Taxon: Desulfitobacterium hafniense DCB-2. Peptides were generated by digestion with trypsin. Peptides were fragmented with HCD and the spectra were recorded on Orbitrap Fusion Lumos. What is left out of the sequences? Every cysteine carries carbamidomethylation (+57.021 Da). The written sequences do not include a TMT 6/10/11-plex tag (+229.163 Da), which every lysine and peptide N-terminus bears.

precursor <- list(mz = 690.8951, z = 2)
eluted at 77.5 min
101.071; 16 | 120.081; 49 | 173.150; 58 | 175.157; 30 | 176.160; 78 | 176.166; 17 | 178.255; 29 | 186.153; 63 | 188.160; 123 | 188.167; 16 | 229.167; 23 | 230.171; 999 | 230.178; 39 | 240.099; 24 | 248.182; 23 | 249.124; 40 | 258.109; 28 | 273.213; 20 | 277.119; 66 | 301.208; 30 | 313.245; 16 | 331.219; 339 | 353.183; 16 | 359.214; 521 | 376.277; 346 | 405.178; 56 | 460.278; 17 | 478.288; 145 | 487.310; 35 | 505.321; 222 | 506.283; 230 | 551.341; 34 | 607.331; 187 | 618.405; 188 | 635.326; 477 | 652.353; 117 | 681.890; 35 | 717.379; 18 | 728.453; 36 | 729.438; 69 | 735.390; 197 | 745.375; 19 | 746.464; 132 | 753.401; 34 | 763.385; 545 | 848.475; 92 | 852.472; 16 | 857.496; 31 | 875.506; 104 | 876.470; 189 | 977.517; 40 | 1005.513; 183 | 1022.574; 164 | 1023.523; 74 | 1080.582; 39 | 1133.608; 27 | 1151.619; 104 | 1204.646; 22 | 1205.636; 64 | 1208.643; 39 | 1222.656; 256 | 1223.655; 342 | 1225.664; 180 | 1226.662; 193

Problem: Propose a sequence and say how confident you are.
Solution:
  EFEQLEK | confident, 99%

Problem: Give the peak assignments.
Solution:
y1 376.277
y2 505.321
y3 618.405
y4 746.464
y5 875.506
y6 1022.574
b1 359.214
b2 506.283
b3 635.326
b4 763.385
b5 876.470
b6 1005.513
y2-H2O 487.310
y4-H2O 728.453
y4-NH3 729.438
y5-H2O 857.496
b4-H2O 745.375
a1 331.219
a2 478.288
a3 607.331
a4 735.390
a5 848.475
a6 977.517
prec-H2O++ 681.890
int(EQ-H2O) 240.099
int(FE-CO) 249.124
int(EQ) 258.109
int(FE) 277.119
int(FEQ) 405.178
imm. Q 101.071
imm. F 120.081
whole tag 230.171